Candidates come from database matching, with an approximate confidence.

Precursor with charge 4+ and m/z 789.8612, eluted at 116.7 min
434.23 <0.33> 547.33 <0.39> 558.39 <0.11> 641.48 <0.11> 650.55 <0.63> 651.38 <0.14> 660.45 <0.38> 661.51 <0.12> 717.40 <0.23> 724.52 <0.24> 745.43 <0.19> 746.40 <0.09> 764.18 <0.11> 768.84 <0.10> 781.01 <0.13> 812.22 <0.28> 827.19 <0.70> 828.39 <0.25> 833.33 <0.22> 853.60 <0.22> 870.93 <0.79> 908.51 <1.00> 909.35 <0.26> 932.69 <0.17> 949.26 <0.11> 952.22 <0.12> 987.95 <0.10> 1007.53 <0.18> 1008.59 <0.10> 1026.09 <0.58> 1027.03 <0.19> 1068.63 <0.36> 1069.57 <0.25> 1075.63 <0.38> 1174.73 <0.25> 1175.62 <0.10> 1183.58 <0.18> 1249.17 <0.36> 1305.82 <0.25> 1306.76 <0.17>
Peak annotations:
| m/z | ion |
|---|---|
| 434.23 | y3 |
| 547.33 | y4 |
| 660.45 | y5 |
| 661.51 | y5 isotope |
| 724.52 | b8++ |
| 853.60 | b10++ |
| 1007.53 | y8 |
| 1008.59 | y8 isotope |
| 1026.09 | b13++ |
| 1075.63 | b14++ |
| 1174.73 | b16-H2O++ |
| 1183.58 | b16++ |
| 1249.17 | b17++ |
| 1305.82 | b18++ |
ID: [+229.1629]-QK[+229.1629]DEDDEEEEDDDVDTMLIMQR
Estimated confidence: 90%
PTMs: a TMT 6/10/11-plex tag on the N-terminus and a TMT 6/10/11-plex tag on K2; Error: -0.2 ppm; Matched intensity: 36%; Species: Homo sapiens; Precursor neutral mass: 3155.416 Da; Residues the ladder does not order: Q1-E8, D15-T16, M20-R22

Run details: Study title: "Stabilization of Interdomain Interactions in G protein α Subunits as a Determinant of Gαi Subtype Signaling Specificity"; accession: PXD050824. The sample is from Homo sapiens. On-bead tryptic digestion of proximity-labeled proteins, TMT 11-plex labeling, high-pH reversed-phase fractionation into eight fractions; nanoLC C18 50 cm, Orbitrap Fusion with multinotch SPS-MS3 quantitation. Protease for the digest: trypsin. Recorded with CID fragmentation (instrument: Orbitrap Fusion). MS2 resolution: low (0.5 m/z tolerance).